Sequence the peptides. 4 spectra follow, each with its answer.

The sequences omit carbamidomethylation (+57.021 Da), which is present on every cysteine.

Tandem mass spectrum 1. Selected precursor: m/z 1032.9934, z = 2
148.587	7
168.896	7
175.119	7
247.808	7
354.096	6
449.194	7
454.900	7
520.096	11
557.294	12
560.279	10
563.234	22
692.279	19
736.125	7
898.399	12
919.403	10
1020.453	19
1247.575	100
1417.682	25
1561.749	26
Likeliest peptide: IGVSM[Oxidation]GSGIGGLTNIENNCR 99%
Chemical formula: C82H141N27O31S2
Monoisotopic mass: 2063.9728 Da
Protein match: Uncharacterized protein (ALP65_100302, A0A3M5DUP0)
Residues: 94-113
Labelled peaks:
- y1, 175.12
- y3, 449.19
- y4, 563.23
- y5, 692.28
- y17++, 898.40
- y7, 919.40
- y8, 1020.45
- y11, 1247.58
- y13, 1417.68
- y15, 1561.75

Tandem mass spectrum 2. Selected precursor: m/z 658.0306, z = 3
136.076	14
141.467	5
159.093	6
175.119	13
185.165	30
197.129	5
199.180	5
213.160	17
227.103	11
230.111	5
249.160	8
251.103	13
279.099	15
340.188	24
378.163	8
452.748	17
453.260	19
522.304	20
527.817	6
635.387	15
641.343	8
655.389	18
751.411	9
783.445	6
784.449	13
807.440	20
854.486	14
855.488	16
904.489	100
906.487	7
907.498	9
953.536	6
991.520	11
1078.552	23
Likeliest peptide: IVPELITQSSPGDLFVTR 90%
Chemical formula: C89H146N22O28
Monoisotopic mass: 1971.0677 Da
Labelled peaks:
- y1, 175.12
- a2, 185.17
- VP internal, 197.13
- b2, 213.16
- PE internal, 227.10
- TQ internal, 230.11
- PEL internal, 340.19
- y8++, 452.75
- y4, 522.30
- y5, 635.39
- y7, 807.44
- y8, 904.49
- y9, 991.52
- y10, 1078.55

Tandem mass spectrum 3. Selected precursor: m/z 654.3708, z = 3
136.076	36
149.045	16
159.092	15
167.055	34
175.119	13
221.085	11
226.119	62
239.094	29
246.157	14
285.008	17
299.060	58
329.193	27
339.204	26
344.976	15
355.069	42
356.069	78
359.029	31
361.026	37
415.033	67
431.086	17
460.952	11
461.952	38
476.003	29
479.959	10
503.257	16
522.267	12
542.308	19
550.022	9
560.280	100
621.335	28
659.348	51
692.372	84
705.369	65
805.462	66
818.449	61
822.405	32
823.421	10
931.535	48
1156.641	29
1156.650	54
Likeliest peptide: HIAEAVAIPQILYNVPGR 99%
Chemical formula: C90H145N25O24
Monoisotopic mass: 1960.0894 Da
Protein match: 4-hydroxy-tetrahydrodipicolinate synthase (dapA, Q9I4W3)
Residues: 121-138
Labelled peaks:
- imm(Y), 136.08
- y1, 175.12
- b4++, 226.12
- y3, 329.19
- IPQ internal, 339.20
- b5, 522.27
- y5, 542.31
- b6, 621.34
- b7, 692.37
- y6, 705.37
- b8, 805.46
- y7, 818.45
- y8, 931.54
- y10, 1156.65

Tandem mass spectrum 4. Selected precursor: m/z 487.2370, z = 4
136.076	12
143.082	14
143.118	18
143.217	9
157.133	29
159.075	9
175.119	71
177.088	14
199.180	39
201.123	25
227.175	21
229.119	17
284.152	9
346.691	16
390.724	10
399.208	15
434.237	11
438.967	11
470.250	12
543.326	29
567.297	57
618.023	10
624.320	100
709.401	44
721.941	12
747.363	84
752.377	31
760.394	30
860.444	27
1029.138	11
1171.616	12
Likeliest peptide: LDGFGAHEPQAAQGPASHR 90%
Chemical formula: C83H124N28O27
Monoisotopic mass: 1944.9191 Da
Labelled peaks:
- AA internal, 143.08
- AS internal, 159.08
- y1, 175.12
- a2, 201.12
- b2, 229.12
- y5++, 284.15
- y3, 399.21
- y4, 470.25
- y5, 567.30
- y6, 624.32
- y7, 752.38

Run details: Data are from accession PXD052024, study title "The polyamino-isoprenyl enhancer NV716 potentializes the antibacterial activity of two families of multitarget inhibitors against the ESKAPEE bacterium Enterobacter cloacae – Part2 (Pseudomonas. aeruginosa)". Sampled organism(s): Pseudomonas aeruginosa BWHPSA046. Enzymatic digestion was performed using trypsin. Source instrument: Q Exactive Plus. Charge deconvolution was applied to those fragments whose charge was readable.